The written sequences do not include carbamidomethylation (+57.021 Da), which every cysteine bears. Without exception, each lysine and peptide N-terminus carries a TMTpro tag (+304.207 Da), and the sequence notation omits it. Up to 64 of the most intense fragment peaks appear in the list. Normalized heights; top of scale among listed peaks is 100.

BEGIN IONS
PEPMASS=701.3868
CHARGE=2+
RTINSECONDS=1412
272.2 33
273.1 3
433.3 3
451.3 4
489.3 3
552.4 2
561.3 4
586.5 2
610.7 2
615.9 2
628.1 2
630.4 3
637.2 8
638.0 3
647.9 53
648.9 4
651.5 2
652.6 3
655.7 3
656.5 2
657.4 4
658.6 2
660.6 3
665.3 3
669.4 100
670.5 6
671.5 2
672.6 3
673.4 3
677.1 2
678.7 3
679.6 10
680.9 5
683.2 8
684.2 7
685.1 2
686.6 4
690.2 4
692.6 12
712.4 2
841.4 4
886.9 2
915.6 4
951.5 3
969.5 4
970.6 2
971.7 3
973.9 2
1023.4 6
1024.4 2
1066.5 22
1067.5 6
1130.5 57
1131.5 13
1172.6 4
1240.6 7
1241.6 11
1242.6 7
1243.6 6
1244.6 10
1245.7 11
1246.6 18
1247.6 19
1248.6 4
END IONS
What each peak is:
451.3	y1
552.4	y2
712.4	y3
841.4	y4
969.5	y5
561.3	b3
690.2	b4
1023.4	y6-17
692.6	parent-18^2+
970.6	y5 isotope
1024.4	y6-17 isotope
Top candidate: GAQECTK (probable)
Theoretical neutral mass: 1400.7579 Da; Backbone bonds with an ion: 5 of 6; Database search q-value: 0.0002; Neutral mass: 1400.759 Da; Stretches of unproven order: G1-A2

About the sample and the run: Material from Homo sapiens was analysed. Sample details: material: retina (macular punch inferior to fovea); mixed in multiplex: post-mortem interval 12 h and 18 h, 7 donors; fraction: high pH fraction 21% acetonitrile. Digestion of the proteins employed trypsin. Fragmentation was carried out by CID, with Orbitrap Eclipse as the instrument. Fragment tolerance: 0.5 m/z.